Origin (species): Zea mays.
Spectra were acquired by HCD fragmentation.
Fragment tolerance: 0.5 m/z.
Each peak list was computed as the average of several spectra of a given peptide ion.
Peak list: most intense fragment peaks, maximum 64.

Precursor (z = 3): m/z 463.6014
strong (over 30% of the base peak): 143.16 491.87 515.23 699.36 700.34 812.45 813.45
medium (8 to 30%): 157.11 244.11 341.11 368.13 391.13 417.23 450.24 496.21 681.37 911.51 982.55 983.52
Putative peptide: SGYVAVLGKPNVGK
Certainty: 90%
Elemental formula: C63H105N17O18
Bonds covered: 5 of 13
Protein match: GTPase ERA1, chloroplastic (ERA1, K7UTH7)
Location: 118-131
Ions assigned: 417.23 y4 | 699.36 y7 | 812.45 y8 | 911.51 y9 | 982.55 y10 | 491.87 y10^2 | 496.21 y5-H2O | 450.24 a5 | 700.34 y7 isotope | 813.45 y8 isotope | 983.52 y10 isotope